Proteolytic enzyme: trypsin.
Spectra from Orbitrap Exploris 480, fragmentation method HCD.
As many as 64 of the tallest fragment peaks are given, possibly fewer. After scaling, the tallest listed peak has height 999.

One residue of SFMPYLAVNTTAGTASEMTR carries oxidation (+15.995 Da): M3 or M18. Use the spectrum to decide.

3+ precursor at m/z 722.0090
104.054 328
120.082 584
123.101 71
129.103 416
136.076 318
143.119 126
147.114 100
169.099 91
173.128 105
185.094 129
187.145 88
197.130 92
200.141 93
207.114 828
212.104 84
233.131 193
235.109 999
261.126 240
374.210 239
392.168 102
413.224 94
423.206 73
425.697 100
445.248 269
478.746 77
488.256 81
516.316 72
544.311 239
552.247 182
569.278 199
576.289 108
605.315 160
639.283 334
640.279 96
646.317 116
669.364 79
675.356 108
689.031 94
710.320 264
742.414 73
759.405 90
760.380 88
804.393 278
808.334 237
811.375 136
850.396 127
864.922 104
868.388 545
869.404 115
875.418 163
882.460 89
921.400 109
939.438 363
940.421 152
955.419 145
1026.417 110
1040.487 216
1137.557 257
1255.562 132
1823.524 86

The modification is on M18: SFMPYLAVNTTAGTASEM[Oxidation]TR. The ion evidence from y5 at 639.283, y8 at 868.388 and y9 at 939.438 matches a modified M18 and not a modification on M3.

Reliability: very high
Assigned peaks:
- y3, 423.206
- y3²⁺, 212.104
- y4, 552.247
- y5, 639.283
- y6, 710.320
- y7, 811.375
- y8, 868.388
- y9, 939.438
- y10, 1040.487
- y12, 1255.562
- b2, 235.109
- y6-CH4SO, 646.317
- y8-CH4SO, 804.393
- y8-H2O, 850.396
- y8-H2O²⁺, 425.697
- y9-H2O, 921.400
- a2, 207.114
- int PY-CO, 233.131
- int PY, 261.126
- int PYL, 374.210
- int MPY, 392.168
- int PYLA, 445.248
- immonium M, 104.054
- immonium F, 120.082
- immonium Y, 136.076